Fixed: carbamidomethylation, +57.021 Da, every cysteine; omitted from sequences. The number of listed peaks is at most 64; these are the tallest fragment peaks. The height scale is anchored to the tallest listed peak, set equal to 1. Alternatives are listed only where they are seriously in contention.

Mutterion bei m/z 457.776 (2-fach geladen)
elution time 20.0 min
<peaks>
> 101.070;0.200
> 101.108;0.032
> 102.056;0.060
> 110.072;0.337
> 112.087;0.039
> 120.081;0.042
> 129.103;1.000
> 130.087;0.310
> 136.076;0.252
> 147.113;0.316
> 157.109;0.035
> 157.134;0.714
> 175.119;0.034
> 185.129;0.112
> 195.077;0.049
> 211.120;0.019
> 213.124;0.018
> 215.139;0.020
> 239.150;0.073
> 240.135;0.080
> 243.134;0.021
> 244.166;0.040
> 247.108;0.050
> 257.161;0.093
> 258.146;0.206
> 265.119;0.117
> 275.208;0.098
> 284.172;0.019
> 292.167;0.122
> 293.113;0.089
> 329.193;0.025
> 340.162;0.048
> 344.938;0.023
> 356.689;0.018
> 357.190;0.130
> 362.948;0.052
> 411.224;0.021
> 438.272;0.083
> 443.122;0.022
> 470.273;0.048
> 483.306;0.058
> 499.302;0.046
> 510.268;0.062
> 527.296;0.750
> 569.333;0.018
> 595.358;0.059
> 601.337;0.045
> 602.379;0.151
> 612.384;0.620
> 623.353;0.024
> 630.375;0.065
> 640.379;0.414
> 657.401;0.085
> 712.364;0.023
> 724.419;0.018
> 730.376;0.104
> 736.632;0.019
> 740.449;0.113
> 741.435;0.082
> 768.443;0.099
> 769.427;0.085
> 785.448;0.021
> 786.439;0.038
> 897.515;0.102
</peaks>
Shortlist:
* RAEIGLQK (confidence 99%)
Mods: none; Chemical formula: C39H71N13O12; Calculated mass: 913.5345 Da; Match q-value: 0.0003; Measured neutral mass: 913.537 Da
Annotated peaks:
- y1, 147.113
- b3, 357.190
- b4, 470.273
- b5, 527.296
- b6, 640.379
- b7, 768.443
- y1-H2O, 129.103
- y1-NH3, 130.087
- y2-H2O, 257.161
- y2-NH3, 258.146
- b2-NH3, 211.120
- b3-NH3, 340.162
- b5-NH3, 510.268
- b6-NH3, 623.353
- a3, 329.193
- a5, 499.302
- a6, 612.384
- a7, 740.449
- imm Q, 101.070
- imm K, 101.108
- imm E, 102.056
- imm R-NH3, 112.087

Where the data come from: The sample: material: cell pellet. Cleavage enzyme: trypsin. Mass spectrometer used: Q Exactive.